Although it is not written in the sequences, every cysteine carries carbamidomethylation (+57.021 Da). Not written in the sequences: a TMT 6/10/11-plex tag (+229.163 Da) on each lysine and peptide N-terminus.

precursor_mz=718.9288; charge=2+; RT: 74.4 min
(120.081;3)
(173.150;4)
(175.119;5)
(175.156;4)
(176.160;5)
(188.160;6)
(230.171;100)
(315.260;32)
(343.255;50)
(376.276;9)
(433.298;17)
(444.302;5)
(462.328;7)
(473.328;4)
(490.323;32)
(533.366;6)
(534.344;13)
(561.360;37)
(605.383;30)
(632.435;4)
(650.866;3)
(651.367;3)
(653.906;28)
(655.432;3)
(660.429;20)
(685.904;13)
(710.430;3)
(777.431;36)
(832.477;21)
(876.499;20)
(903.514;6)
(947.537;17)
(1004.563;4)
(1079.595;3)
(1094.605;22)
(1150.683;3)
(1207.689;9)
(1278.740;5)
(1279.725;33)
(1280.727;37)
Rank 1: LFAVGDATGK (high)
Chemical formula: C60[13C]8H111N13[15N]2O18
Intensity explained: 73%
Backbone bonds with an ion: 8 of 9
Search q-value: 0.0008
Order not shown by the fragments: G5-D6
Matched peaks:
m/z 376.276: y(1)+
m/z 433.298: y(2)+
m/z 534.344: y(3)+
m/z 605.383: y(4)+
m/z 777.431: y(6)+
m/z 876.499: y(7)+
m/z 947.537: y(8)+
m/z 1094.605: y(9)+
m/z 343.255: b(1)+
m/z 490.323: b(2)+
m/z 561.360: b(3)+
m/z 660.429: b(4)+
m/z 832.477: b(6)+
m/z 903.514: b(7)+
m/z 1004.563: b(8)+
m/z 315.260: a(1)+
m/z 462.328: a(2)+
m/z 533.366: a(3)+
m/z 632.435: a(4)+
m/z 120.081: imm F
m/z 230.171: tag ion

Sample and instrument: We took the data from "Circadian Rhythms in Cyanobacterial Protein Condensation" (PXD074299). Sample from Synechococcus elongatus PCC 7942 = FACHB-805. The sample: strain: PCC 7942; time: dusk; extract: insoluble pellet fraction. Protein digestion was performed with trypsin. Mass spectrometer Orbitrap Fusion Lumos, fragmentation HCD.